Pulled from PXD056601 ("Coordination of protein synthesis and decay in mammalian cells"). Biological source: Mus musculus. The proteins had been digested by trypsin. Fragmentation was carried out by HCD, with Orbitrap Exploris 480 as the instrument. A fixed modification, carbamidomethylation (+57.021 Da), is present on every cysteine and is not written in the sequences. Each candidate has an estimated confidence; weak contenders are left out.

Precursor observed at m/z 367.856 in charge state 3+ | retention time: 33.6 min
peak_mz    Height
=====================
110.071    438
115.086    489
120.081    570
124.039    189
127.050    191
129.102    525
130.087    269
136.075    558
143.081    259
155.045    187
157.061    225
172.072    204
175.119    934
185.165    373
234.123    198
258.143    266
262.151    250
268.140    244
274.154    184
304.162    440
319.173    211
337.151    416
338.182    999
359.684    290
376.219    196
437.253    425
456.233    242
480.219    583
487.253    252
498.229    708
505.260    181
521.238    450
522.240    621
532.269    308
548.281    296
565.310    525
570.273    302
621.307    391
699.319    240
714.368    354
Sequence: ERPDVETQK 0.90
Calculated monoisotopic mass: 1100.5462 Da; Intensity explained: 22%; Bond coverage: 3 of 8; Source protein: Ubiquitin carboxyl-terminal hydrolase 4 (Usp4, P35123); Observed mass: 1100.546 Da; Stretches of unproven order: E1-D4, T7-K9
Fragment annotation: 129.102 -> y1-H2O, 130.087 -> y1-NH3, 258.143 -> y2-NH3, 268.140 -> b2-H2O, 376.219 -> y3, 480.219 -> b4-H2O, 487.253 -> y4-H2O, 498.229 -> b4, 505.260 -> y4
Apparently also in the isolation window: AANFENHSGR, 3+, precursor 368.18. Ions: 143.081 -> b2, 175.119 -> y1, 319.173 -> y3, 456.233 -> y4, 570.273 -> y5, 699.319 -> y6